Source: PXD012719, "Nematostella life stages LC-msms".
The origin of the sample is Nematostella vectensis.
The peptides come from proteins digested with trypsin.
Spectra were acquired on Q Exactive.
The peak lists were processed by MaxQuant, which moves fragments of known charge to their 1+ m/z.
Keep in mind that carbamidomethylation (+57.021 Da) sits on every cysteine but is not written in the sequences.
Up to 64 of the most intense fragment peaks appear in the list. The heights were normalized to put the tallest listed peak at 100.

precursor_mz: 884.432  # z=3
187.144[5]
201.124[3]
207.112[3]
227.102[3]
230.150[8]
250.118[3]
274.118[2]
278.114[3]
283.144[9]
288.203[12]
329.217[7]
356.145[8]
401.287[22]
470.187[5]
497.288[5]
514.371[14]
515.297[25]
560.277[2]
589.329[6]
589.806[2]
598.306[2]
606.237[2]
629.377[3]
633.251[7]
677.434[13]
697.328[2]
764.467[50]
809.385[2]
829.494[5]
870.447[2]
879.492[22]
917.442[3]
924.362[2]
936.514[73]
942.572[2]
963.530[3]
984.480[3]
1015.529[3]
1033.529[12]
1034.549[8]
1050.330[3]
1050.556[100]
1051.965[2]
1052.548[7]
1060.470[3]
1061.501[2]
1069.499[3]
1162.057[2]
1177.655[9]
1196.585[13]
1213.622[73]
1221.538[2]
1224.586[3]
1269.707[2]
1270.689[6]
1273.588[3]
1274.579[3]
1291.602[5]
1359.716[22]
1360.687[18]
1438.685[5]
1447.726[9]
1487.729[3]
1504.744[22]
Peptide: VTKWPEENYGSFYNGDSYIILR
Match confidence: very strong
Mods: none
Molecular formula: C123H175N29O37
Calculated monoisotopic mass: 2650.2704 Da
Bond coverage: 17 of 21
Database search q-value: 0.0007
Measured neutral mass: 2650.274 Da
Order not shown by the fragments: V1-T2, P5-E7, L21-R22
Ion assignments:
187.144[5] <?>
201.124[3] <b2>
207.112[3] <?>
227.102[3] <int PE>
230.150[8] <int TK>
250.118[3] <int NY-CO>
274.118[2] <?>
278.114[3] <int NY>
283.144[9] <?>
288.203[12] <y2>
329.217[7] <b3>
356.145[8] <int PEE>
401.287[22] <y3>
470.187[5] <int PEEN>
497.288[5] <b4-H2O>
514.371[14] <y4>
515.297[25] <b4>
560.277[2] <?>
589.329[6] <?>
589.806[2] <?>
598.306[2] <y10-H2O(2+)>
606.237[2] <?>
629.377[3] <?>
633.251[7] <int PEENY>
677.434[13] <y5>
697.328[2] <?>
764.467[50] <y6>
809.385[2] <?>
829.494[5] <?>
870.447[2] <b7>
879.492[22] <y7>
917.442[3] <?>
924.362[2] <?>
936.514[73] <y8>
942.572[2] <?>
963.530[3] <?>
984.480[3] <b8>
1015.529[3] <?>
1033.529[12] <y9-NH3>
1034.549[8] <?>
1050.330[3] <?>
1050.556[100] <y9>
1051.965[2] <?>
1052.548[7] <?>
1060.470[3] <?>
1061.501[2] <?>
1069.499[3] <?>
1162.057[2] <?>
1177.655[9] <?>
1196.585[13] <y10-NH3>
1213.622[73] <y10>
1221.538[2] <?>
1224.586[3] <?>
1269.707[2] <?>
1270.689[6] <?>
1273.588[3] <b11-H2O>
1274.579[3] <b11-NH3>
1291.602[5] <b11>
1359.716[22] <?>
1360.687[18] <y11>
1438.685[5] <?>
1447.726[9] <y12>
1487.729[3] <y13-NH3>
1504.744[22] <y13>